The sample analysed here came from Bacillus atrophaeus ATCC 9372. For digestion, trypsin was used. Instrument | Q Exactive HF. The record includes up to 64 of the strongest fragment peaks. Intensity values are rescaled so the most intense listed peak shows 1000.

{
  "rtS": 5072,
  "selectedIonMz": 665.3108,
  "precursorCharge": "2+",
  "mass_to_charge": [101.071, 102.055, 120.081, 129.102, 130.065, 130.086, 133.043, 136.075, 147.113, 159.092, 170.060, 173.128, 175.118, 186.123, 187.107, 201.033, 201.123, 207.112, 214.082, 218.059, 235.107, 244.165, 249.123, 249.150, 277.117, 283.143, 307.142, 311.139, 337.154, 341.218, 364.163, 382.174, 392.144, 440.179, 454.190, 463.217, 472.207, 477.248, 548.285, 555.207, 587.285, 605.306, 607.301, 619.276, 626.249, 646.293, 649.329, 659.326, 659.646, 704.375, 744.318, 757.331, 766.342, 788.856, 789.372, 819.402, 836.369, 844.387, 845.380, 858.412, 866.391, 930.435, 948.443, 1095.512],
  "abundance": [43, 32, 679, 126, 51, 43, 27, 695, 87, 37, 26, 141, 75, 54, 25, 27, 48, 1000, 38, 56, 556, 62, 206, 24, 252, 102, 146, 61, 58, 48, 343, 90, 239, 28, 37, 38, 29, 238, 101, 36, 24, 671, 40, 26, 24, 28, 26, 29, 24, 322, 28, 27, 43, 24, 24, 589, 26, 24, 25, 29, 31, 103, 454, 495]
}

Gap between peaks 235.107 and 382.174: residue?
The distance between the peaks is 147.067, which fits the residue mass of phenylalanine (F), 147.068.

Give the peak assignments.
y1 147.113
y2 307.142
y3 364.163
y4 477.248
y5 548.285
y6 605.306
y7 704.375
y8 819.402
y9 948.443
y10 1095.512
b2 235.107
b3 382.174
b5 626.249
y1-H2O 129.102
y1-NH3 130.086
y9-H2O 930.435
a2 207.112
GC[Carbamidomethyl] internal 218.059
FE-CO internal 249.123
FE internal 277.117
YF-CO internal 283.143
YF internal 311.139
VGAL internal 341.218
FED internal 392.144
YFE internal 440.179
YFED internal 555.207
imm(E) 102.055
imm(F) 120.081
imm(C(cam)) 133.043
imm(Y) 136.075

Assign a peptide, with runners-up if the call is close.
{"AYFEDVGALGC[Carbamidomethyl]K": "confident, 99%"}

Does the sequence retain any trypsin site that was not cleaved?
Missed sites: 0.